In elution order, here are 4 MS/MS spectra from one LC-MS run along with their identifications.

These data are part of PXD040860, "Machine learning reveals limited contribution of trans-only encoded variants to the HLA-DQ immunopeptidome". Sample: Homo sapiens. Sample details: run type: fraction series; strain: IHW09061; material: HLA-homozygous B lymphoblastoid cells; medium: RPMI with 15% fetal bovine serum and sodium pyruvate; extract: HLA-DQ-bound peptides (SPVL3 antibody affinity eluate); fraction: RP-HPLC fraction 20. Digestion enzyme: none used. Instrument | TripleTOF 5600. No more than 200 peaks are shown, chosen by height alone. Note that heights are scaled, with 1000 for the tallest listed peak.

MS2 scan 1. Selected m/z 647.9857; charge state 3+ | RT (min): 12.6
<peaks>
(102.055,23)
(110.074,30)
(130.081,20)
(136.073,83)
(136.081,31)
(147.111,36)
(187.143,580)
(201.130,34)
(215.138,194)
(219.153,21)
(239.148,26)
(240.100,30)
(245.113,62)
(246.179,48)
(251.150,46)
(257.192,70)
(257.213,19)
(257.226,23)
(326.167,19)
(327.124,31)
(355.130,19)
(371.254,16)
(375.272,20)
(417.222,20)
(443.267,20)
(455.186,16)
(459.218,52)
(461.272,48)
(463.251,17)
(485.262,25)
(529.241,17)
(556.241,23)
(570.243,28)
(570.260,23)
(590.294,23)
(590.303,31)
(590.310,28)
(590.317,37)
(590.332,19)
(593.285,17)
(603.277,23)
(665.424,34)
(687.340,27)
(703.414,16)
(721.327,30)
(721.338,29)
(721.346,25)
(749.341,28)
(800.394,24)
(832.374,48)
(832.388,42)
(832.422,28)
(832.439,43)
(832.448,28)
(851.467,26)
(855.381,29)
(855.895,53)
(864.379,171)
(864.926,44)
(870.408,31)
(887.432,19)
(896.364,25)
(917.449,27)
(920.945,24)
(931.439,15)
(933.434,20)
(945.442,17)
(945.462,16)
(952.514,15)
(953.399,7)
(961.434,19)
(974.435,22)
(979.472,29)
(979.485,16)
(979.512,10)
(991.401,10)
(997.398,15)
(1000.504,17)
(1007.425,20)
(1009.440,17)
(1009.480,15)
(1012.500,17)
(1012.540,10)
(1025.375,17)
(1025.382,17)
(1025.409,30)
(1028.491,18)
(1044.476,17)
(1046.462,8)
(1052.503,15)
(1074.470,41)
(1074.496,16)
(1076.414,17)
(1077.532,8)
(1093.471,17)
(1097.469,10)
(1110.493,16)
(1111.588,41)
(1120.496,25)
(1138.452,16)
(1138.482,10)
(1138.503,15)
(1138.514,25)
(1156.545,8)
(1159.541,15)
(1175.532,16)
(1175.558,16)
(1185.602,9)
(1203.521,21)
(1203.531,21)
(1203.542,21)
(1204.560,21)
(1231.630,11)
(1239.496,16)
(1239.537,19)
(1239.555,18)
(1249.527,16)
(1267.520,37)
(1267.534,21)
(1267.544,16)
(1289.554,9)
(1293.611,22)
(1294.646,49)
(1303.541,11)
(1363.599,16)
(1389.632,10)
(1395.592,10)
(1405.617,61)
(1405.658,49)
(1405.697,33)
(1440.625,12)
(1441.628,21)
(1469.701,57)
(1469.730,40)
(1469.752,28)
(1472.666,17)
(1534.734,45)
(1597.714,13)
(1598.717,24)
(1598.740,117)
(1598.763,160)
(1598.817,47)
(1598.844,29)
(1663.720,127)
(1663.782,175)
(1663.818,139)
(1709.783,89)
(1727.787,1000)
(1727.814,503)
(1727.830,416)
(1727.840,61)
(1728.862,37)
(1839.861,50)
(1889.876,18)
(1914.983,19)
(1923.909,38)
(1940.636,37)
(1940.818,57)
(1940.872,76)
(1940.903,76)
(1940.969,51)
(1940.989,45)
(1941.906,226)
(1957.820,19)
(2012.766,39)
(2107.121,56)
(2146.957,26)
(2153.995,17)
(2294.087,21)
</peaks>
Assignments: y1 (147.111) | y2 (246.179) | y4 (461.272) | y5 (590.317) | y7 (832.439) | y8 (979.472) | y12 (1469.701) | y13 (1598.740) | y14 (1727.787) | y14^2 (864.379) | y15^2 (920.945) | b2 (215.138) | b7 (800.394) | b9 (1110.493) | b10 (1239.537) | y4-18 (443.267) | y12-64 (1405.697) | y13-64 (1534.734) | y14-64 (1663.782) | y14-18 (1709.783) | y14-64^2 (832.388) | y14-18^2 (855.381) | y14-17^2 (855.895) | b3-18 (326.167) | b5-17 (570.243) | b8-18 (945.442) | b9-17 (1093.471) | b10-64 (1175.532) | a2 (187.143) | p (1941.906) | internal-EENR (529.241) | imm. E (102.055) | imm. Y (136.073)
Peptide: TLEENRGYM[Oxidation]EIEQSVK, very high
Elemental formula: C81H132N22O31S | Calculated monoisotopic mass: 1940.9150 Da | Bond coverage: 12 of 15 | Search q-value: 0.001 | Order not shown by the fragments: N5-G7, Q13-S14

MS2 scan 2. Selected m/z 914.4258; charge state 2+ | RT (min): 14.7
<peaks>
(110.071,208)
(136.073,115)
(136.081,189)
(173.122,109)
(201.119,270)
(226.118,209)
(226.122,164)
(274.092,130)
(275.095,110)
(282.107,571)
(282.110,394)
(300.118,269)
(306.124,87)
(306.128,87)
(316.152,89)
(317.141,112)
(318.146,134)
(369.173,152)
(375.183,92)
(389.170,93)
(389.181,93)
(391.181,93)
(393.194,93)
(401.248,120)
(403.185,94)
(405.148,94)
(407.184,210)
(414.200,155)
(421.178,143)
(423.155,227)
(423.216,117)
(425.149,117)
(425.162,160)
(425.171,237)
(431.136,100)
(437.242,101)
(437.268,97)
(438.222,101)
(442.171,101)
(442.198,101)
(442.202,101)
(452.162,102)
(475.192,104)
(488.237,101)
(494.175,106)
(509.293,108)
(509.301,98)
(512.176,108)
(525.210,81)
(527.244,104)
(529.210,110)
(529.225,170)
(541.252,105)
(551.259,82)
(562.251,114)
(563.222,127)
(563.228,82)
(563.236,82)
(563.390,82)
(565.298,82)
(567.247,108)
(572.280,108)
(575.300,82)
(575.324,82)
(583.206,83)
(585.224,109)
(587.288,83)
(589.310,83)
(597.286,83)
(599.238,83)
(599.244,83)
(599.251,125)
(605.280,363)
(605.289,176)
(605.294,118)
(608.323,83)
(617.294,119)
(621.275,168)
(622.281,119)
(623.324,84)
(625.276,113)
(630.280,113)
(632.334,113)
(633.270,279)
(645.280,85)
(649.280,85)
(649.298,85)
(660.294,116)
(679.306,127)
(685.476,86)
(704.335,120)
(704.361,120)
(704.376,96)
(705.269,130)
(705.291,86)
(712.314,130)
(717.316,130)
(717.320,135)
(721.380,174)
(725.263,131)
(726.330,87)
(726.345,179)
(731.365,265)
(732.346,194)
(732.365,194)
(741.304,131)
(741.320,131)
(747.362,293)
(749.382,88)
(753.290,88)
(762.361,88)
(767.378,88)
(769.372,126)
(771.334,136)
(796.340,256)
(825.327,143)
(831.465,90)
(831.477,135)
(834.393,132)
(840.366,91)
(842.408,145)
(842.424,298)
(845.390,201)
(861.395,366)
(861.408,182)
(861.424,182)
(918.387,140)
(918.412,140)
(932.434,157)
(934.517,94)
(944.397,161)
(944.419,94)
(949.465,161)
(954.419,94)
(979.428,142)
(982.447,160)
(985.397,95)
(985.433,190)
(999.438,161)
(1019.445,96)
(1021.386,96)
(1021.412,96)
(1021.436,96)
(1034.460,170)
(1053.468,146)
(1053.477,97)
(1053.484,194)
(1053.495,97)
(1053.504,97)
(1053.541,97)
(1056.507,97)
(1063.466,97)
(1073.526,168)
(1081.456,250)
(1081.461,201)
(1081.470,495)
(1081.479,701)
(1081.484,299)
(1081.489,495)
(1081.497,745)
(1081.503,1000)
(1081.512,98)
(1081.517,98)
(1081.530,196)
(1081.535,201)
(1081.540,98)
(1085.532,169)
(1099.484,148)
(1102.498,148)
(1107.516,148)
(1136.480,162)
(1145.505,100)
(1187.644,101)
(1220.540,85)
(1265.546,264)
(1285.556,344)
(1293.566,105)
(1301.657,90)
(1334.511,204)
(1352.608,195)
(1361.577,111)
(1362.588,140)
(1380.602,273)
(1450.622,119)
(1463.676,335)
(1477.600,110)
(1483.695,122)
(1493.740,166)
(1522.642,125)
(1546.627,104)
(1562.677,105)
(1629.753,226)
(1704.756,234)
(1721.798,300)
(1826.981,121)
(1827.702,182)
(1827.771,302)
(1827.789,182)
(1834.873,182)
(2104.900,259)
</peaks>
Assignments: y8 (747.362) | b5 (633.270) | b6 (732.346) | b7 (861.395) | b8 (918.412) | b9 (1081.470) | b9^2 (541.252) | b11 (1293.566) | b12 (1380.602) | b13^2 (726.330) | b14 (1522.642) | y2-18 (201.119) | b3-18 (421.178) | b9-18 (1063.466) | b12-18 (1362.588) | b13-18^2 (717.316) | b15-18^2 (796.340) | b16-18 (1704.756) | a5 (605.280) | a6 (704.361) | a9 (1053.477) | a11 (1265.546) | a12 (1352.608) | imm. H (110.071) | imm. Y (136.073)
Peptide: FYQGHVEGYPDSAASLS, high
Elemental formula: C82H114N20O28 | Calculated monoisotopic mass: 1826.8111 Da | Bond coverage: 9 of 16 | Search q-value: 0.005 | Order not shown by the fragments: F1-H5, P10-D11, S15-S17

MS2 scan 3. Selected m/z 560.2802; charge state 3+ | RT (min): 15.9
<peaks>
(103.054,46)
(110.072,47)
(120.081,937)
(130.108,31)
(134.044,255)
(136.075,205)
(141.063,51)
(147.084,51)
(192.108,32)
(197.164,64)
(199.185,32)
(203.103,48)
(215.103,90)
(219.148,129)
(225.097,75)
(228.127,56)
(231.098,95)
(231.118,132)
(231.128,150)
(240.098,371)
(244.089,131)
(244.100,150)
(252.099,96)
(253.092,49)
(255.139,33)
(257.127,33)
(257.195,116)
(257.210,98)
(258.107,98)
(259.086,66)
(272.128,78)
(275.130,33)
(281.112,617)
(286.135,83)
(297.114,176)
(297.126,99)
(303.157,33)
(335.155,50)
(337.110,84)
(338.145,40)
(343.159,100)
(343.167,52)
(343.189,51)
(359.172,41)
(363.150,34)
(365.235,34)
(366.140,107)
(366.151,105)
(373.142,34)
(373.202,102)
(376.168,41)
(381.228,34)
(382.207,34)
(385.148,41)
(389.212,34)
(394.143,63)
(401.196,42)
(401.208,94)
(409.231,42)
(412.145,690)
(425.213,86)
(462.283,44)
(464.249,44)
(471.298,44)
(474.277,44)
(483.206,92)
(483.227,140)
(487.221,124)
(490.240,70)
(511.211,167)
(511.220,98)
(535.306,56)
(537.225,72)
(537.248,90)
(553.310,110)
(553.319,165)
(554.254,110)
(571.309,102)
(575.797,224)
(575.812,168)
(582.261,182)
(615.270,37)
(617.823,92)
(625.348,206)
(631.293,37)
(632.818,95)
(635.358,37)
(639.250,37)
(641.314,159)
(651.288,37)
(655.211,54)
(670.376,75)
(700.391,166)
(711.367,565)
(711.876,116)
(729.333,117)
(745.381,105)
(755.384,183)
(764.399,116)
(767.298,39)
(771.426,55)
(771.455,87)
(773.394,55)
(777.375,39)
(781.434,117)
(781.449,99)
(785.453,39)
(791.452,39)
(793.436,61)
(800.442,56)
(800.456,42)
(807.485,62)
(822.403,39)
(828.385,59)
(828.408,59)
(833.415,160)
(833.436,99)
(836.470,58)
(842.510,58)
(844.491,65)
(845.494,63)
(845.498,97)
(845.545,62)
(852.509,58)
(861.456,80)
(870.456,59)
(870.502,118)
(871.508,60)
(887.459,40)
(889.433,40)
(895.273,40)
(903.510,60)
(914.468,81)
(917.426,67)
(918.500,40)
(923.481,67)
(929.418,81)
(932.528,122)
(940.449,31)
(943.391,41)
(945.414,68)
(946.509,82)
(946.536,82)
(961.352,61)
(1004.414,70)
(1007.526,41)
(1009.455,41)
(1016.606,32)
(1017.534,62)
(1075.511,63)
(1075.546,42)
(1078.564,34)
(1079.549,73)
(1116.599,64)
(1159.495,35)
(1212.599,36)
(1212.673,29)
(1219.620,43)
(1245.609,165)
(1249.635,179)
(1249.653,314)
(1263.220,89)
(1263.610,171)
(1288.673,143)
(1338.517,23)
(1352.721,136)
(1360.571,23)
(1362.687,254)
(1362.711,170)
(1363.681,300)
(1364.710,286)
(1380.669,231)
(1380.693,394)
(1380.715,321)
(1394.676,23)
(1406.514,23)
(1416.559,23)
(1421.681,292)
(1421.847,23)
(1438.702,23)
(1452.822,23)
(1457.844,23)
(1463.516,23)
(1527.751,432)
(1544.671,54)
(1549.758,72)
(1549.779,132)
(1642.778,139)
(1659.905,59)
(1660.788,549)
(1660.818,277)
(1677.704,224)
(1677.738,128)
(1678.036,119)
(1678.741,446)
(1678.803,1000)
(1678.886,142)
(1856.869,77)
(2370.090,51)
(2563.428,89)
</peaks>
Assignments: y1 (134.044) | y2 (281.112) | y7 (833.415) | y9 (1079.549) | y10^2 (575.797) | y11 (1249.653) | y13 (1421.681) | y15 (1549.758) | b3 (258.107) | b15^2 (773.394) | y8-18 (914.468) | b3-18 (240.098) | b4-18 (297.114) | b5-18 (412.145) | b6-18 (511.211) | b9-18 (828.385) | b13-18^2 (641.314) | b14-18 (1380.693) | b15-18 (1527.751) | p (1678.803) | internal-AGD (244.089) | internal-GDV (272.128) | internal-DVA (286.135) | internal-AGDV (343.159) | internal-HSTV (425.213) | imm. H (110.072) | imm. F (120.081)
Peptide: EGAGDVAFVKHSTVFD, very high
Elemental formula: C75H111N19O25 | Calculated monoisotopic mass: 1677.7999 Da | Bond coverage: 8 of 15 | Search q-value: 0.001 | Order not shown by the fragments: G2-A3, G4-D5, F8-V9, K10-V14

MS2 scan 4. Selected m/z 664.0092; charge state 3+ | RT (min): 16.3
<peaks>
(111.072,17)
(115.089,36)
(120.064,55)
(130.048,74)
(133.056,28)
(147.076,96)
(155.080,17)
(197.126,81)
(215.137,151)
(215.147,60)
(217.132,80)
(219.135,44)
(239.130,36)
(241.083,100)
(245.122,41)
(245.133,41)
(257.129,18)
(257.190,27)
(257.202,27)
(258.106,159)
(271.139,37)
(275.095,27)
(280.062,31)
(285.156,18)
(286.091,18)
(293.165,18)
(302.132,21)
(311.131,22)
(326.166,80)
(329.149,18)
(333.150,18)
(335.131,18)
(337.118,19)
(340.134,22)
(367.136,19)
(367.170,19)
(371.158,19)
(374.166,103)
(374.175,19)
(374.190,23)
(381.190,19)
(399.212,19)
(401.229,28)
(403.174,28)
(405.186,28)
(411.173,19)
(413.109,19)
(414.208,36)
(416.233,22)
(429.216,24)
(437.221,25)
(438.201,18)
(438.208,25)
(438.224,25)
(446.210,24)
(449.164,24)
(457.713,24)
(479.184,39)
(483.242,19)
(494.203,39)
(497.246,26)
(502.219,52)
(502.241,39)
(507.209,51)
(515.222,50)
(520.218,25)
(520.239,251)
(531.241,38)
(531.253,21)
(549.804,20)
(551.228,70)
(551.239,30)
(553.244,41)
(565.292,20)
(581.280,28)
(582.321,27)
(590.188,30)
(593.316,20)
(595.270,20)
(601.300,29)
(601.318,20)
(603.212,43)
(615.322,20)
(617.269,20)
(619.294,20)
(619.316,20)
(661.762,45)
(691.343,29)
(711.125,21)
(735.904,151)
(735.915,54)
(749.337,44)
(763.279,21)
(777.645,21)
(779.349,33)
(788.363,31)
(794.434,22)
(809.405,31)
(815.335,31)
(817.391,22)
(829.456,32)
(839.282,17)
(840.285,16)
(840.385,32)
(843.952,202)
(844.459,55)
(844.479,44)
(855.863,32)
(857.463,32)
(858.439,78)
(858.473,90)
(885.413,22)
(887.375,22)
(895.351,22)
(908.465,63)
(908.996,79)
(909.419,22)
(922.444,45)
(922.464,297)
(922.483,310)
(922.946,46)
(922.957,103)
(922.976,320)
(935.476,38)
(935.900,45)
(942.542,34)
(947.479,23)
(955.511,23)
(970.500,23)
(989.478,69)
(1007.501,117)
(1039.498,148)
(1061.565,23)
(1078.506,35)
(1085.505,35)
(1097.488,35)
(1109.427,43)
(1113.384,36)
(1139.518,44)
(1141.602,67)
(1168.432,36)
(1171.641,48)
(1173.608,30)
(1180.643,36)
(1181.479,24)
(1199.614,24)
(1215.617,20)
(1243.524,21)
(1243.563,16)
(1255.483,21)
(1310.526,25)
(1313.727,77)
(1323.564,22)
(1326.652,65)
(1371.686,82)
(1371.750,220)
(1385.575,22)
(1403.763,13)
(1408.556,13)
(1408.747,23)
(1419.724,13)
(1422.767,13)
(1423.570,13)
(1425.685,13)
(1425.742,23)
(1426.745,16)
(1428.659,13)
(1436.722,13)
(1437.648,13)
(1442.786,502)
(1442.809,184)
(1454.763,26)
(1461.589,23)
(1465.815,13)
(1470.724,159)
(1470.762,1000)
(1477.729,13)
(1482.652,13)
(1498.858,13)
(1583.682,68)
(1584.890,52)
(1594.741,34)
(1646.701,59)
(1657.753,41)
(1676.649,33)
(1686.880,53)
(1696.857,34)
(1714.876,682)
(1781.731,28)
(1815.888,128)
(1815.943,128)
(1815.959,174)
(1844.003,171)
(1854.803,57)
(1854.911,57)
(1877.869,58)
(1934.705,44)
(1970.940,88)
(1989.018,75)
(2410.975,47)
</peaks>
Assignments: y1 (147.076) | y4 (520.239) | y5 (619.316) | b2 (258.106) | b3 (414.208) | b12 (1371.686) | b13 (1470.762) | b15 (1714.876) | b16^2 (922.464) | y1-17 (130.048) | y5-18 (601.300) | y15-17^2 (858.439) | b2-17 (241.083) | b8-18 (885.413) | b15-18 (1696.857) | a15 (1686.880) | internal-PFE (374.166) | b16^2 M+1 (922.957)
Peptide: EQRSVESSLRAQVPFEQ, high
Elemental formula: C84H136N26O30 | Calculated monoisotopic mass: 1988.9916 Da | Bond coverage: 6 of 16 | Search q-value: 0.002 | Order not shown by the fragments: E1-Q2, S4-Q12, P14-F15